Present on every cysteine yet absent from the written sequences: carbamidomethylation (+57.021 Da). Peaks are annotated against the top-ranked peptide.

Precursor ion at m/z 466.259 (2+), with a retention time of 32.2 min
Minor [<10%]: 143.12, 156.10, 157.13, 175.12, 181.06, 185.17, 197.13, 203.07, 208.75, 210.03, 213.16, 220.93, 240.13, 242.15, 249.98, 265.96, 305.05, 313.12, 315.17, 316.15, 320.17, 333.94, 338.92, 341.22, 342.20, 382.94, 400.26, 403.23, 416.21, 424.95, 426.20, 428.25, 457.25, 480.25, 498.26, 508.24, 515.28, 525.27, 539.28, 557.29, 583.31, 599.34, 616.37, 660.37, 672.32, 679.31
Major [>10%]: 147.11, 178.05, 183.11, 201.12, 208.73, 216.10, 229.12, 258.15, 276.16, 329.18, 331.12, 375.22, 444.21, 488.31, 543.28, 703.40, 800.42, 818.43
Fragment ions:
  147.11 y1
  276.16 y2
  375.22 y3
  488.31 y4
  616.37 y5
  703.40 y6
  818.43 y7
  229.12 b2
  316.15 b3
  444.21 b4
  557.29 b5
  258.15 y2-H2O
  599.34 y5-NH3
  800.42 y7-H2O
  426.20 b4-H2O
  539.28 b5-H2O
  201.12 a2
  416.21 a4
  185.17 int(LV-CO)
  203.07 int(DS)
  213.16 int(LV)
  216.10 int(SQ)
  242.15 int(QL)
  313.12 int(DSQ-H2O)
  329.18 int(SQL)
  331.12 int(DSQ)
  341.22 int(QLV)
  342.20 int(LVE)
  428.25 int(SQLV)
ID: IDSQLVEK [very strong, 99%]
Mods: none; Chemical formula: C40H70N10O15; Theoretical neutral mass: 930.5022 Da; Backbone bonds with an ion: 7 of 7; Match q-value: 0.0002; Organism: Mus musculus; Neutral mass: 930.503 Da

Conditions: The sample analysed here came from Mus musculus. Recorded for this sample: material: cerebrospinal fluid. Protease: trypsin. The fragmentation method was HCD, and the measurements were made on Q Exactive HF.